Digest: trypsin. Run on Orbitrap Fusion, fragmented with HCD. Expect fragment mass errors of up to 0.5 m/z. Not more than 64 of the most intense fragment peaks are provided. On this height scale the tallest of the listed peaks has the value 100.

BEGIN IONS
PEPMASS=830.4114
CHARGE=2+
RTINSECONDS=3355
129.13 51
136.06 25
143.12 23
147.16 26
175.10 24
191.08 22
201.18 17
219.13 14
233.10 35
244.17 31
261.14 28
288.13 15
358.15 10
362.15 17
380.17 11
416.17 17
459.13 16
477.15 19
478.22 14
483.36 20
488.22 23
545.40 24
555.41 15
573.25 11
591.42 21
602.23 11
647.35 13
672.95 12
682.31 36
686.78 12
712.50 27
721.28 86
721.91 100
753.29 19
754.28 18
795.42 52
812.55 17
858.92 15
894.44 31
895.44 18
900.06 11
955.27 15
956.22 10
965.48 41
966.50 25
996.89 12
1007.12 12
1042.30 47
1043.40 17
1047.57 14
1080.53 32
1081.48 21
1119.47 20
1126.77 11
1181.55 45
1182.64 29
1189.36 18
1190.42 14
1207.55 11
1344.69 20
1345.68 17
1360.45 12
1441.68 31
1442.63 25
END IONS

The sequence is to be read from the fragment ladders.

Precursor: m/z 830.4114; charge: 2+; neutral mass: 1658.808 Da.

The y ions, taken from the C-terminus, build up from water plus a proton (19.018):
y1 175.10: +156.08 = R
y3 416.17: +241.07 = a mass that would fit K/Q + L/I
y4 545.40: +129.23 = E
y5 682.31: +136.91 = H
y6 795.42: +113.11 = L/I
y7 894.44: +99.02 = V
y8 965.48: +71.04 = A
y9 1080.53: +115.05 = D
y10 1181.55: +101.02 = T
y11 1344.69: +163.14 = Y
y12 1441.68: +96.99 = P
Between the last y ion and the whole peptide (MH+): 218.14 = a mass that would fit A + F, or A + M(+15.99), or C + D, or M + S

These steps get as far as [gap 218.14]PYTDAVLHE[gap 241.07]R, leaving the gaps open. I and L are not distinguished.

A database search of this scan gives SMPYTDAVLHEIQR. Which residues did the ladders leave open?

218.14 = SM (calculated 218.073)
241.07 = IQ (calculated 241.143)
The whole peptide comes to 1658.809 Da, against 1658.808 measured.

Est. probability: 98%
Peak annotations: 721.28 [y12^2] | 795.42 [y6] | 1181.55 [y10] | 965.48 [y8] | 682.31 [y5] | 1080.53 [y9] | 1441.68 [y12] | 894.44 [y7] | 1182.64 [y10 13C] | 712.50 [y12-H2O^2] | 136.06 [imm. Y] | 1442.63 [y12 13C] | 966.50 [y8 13C] | 175.10 [y1] | 545.40 [y4] | 191.08 [a2] | 591.42 [y10^2] | 1081.48 [y9 13C] | 1344.69 [y11] | 483.36 [y8^2] | 895.44 [y7 13C] | 416.17 [y3] | 1345.68 [y11 13C] | 288.13 [a3] | 219.13 [b2] | 672.95 [y11^2]